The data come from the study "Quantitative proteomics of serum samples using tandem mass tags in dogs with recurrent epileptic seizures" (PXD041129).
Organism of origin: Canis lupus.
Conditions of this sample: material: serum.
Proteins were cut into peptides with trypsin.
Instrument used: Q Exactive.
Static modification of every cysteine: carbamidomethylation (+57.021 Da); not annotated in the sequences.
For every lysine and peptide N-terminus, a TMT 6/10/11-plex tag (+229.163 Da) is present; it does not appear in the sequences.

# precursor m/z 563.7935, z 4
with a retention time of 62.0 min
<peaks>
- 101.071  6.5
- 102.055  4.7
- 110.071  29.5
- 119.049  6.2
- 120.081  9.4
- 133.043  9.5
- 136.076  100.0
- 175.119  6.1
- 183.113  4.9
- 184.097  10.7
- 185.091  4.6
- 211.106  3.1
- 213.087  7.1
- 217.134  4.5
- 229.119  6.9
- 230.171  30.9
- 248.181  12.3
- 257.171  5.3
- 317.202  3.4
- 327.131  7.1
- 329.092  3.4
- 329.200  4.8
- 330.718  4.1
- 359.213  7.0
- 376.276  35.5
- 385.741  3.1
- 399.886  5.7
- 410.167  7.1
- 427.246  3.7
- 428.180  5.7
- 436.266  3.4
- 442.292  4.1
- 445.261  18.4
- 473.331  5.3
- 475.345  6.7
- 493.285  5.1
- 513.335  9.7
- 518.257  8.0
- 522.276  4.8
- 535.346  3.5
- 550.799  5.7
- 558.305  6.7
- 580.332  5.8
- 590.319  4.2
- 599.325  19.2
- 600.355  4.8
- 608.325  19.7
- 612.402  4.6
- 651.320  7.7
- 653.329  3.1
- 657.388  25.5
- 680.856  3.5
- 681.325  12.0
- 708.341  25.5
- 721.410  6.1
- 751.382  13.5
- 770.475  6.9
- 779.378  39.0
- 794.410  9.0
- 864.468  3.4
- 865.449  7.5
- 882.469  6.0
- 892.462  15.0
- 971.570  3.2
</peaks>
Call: EYEGAIYPDNTIGSHK (99%)
PTMs: only the fixed ones | Formula: C95[13C]8H156N22[15N]2O32 | Calculated mass: 2251.1527 Da | Matched intensity: 65%
Interpreted peaks:
* 102.055 = imm E
* 110.071 = imm H
* 136.076 = imm Y
* 185.091 = internal-PD-CO
* 213.087 = internal-PD
* 230.171 = cleaved tag
* 257.171 = y2^2
* 327.131 = internal-PDN
* 329.200 = y4^2
* 359.213 = b1
* 376.276 = y1
* 385.741 = y5^2
* 399.886 = y9^3
* 428.180 = internal-PDNT
* 436.266 = y6^2
* 493.285 = y7^2
* 513.335 = y2
* 522.276 = b2
* 550.799 = y8^2
* 590.319 = y9-H2O^2
* 599.325 = y9^2
* 651.320 = b3
* 657.388 = y4
* 680.856 = y10^2
* 708.341 = b4
* 751.382 = a5
* 770.475 = y5
* 779.378 = b5
* 864.468 = a6
* 892.462 = b6